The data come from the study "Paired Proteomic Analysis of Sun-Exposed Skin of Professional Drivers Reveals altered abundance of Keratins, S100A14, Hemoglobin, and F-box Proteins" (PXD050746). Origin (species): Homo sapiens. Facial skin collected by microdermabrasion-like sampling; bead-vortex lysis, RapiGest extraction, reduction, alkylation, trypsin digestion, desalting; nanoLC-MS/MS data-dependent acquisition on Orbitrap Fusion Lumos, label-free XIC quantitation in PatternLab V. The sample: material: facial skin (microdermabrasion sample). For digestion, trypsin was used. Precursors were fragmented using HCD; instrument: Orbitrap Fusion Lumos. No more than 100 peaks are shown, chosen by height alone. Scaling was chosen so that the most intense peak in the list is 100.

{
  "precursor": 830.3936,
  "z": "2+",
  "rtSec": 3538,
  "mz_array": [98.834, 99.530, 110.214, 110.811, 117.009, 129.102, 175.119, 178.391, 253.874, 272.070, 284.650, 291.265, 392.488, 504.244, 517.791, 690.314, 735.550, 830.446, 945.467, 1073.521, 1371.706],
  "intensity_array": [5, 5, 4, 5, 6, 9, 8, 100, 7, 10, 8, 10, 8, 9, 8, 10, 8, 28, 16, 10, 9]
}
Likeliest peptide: QC[Carbamidomethyl]ANLQAAIADAEQ[Deamidated]R (highly likely)
Mods: carbamidomethylation on C2 and deamidation on Q14; Precursor error: +2.7 ppm; Matched intensity: 25%; Cleavages seen: 6 of 14; Precursor neutral mass: 1658.773 Da; Residues whose order the peaks leave open: Q1-C2, A3-L5, A7-I9, A10-D11, A12-Q14
Assignments: y1 = 175.119, b2-NH3 = 272.070, y4 = 504.244, y6 = 690.314, y9 = 945.467, y10 = 1073.521, y13 = 1371.706